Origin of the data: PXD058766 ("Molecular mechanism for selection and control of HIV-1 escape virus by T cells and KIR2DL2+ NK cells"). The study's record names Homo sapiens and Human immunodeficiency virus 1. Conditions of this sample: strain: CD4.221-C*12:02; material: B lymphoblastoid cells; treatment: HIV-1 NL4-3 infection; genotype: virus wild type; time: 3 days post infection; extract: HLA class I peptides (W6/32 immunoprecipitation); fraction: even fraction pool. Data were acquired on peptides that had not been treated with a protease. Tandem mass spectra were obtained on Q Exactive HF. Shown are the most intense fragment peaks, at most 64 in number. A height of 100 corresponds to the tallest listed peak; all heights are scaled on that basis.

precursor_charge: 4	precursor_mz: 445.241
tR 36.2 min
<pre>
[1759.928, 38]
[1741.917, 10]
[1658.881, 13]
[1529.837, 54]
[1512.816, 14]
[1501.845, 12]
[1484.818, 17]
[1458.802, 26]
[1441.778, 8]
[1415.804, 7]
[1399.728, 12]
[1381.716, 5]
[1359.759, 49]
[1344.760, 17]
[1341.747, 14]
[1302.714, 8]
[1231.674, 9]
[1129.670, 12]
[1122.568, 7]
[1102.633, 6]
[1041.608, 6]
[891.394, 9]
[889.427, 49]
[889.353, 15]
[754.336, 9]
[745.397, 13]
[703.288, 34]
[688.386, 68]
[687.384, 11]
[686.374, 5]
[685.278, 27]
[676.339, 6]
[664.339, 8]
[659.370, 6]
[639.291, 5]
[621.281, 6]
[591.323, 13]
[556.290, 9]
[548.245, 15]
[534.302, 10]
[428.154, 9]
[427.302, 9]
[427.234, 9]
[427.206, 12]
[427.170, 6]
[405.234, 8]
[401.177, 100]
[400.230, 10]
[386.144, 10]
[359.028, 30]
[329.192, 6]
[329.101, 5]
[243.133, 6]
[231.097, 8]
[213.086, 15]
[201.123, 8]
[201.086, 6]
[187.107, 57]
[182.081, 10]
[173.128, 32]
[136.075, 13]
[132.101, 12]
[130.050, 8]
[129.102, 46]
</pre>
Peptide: REDFKGKKIELNAET
Probability correct: 99%
Elemental formula: C77H128N22O26
Calculated monoisotopic mass: 1776.9370 Da
Share of listed intensity explained: 32%
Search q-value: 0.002
Taxon: Homo sapiens
Observed mass: 1776.935 Da
Interpreted peaks:
401.177,b3
548.245,b4
676.339,b5
1102.633,b9
1231.674,b10
1344.760,b11
1458.802,b12
1529.837,b13
1658.881,b14
231.097,y2-H2O
1359.759,y12-H2O
1441.778,b12-NH3
1512.816,b13-NH3
1501.845,a13
427.302,GKKI internal